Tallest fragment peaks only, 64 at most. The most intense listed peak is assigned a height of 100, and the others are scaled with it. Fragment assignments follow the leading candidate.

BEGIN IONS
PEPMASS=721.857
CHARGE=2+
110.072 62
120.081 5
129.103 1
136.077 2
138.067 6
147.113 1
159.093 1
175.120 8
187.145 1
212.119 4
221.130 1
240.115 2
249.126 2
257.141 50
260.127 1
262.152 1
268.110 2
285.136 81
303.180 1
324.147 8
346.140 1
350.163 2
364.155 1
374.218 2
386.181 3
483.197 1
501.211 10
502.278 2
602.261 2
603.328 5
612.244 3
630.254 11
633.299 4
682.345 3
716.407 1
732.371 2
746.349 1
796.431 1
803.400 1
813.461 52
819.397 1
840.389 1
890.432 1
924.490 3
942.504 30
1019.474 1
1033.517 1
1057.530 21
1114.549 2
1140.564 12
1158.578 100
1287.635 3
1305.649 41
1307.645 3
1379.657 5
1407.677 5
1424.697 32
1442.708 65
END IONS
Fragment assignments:
mz,ion
110.072,Imm-H
120.081,Imm-F
175.120,y1+
221.130,int(FT-CO)
249.126,int(FT)
257.141,a2+
285.136,b2+
303.180,y2+
364.155,b6++
374.218,y3+
386.181,b3+
483.197,b4-H2O+
501.211,b4+
502.278,y4+
602.261,a5+
603.328,y5+
612.244,b5-H2O+
630.254,b5+
716.407,y6+
796.431,y7-NH3+
813.461,y7+
840.389,b7+
924.490,y8-H2O+
942.504,y8+
1057.530,y9+
1140.564,y10-H2O+
1158.578,y10+
1287.635,y11-H2O+
1305.649,y11+
1442.708,p+
Top candidate: HFTDEPITQAQR
How sure: 99%
Modifications: none
Matched intensity: 86%
Neutral mass: 1441.699 Da
Residues whose order the peaks leave open: none

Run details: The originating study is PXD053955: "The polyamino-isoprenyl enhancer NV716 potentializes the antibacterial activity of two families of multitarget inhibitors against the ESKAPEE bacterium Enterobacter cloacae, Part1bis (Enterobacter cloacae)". Derived from Enterobacter cloacae. Sample details: strain: ATCC 23355; material: cell lysate; extract: streptavidin enrichment of click-labelled proteins. Cleavage enzyme: trypsin. The mass spectrometer was Q Exactive Plus. The software merged each recognised isotope cluster into one peak at charge 1.